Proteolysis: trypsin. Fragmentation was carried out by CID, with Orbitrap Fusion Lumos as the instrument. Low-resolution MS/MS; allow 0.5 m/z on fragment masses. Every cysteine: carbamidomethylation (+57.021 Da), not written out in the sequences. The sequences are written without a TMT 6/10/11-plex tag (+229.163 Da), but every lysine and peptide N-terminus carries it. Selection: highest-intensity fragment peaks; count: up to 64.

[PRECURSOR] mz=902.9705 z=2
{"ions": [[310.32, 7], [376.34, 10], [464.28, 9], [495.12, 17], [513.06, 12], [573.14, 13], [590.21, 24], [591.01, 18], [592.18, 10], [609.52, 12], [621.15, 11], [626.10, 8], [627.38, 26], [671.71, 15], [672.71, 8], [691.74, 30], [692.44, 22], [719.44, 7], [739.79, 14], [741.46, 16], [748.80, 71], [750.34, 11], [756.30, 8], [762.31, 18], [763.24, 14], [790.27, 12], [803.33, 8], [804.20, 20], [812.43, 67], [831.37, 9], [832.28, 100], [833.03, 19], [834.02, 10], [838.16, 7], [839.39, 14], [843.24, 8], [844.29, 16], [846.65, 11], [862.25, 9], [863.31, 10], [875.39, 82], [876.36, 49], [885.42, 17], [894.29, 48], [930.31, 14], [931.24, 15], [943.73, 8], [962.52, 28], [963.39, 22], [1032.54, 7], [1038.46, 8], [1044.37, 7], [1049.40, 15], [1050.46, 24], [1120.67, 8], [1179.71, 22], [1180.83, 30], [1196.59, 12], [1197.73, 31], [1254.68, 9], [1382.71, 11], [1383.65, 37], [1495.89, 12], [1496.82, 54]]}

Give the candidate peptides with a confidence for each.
{"AYGAGLLSSFGELQY": "99%"}

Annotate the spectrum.
310.32 [y2]; 464.28 [b2]; 621.15 [a5]; 756.30 [y6]; 762.31 [b6]; 843.24 [y7]; 875.39 [b7]; 876.36 [b7 isotope]; 894.29 [p-18^2]; 930.31 [y8]; 962.52 [b8]; 1032.54 [b9-17]; 1049.40 [b9]; 1196.59 [b10]; 1382.71 [b12]; 1495.89 [b13]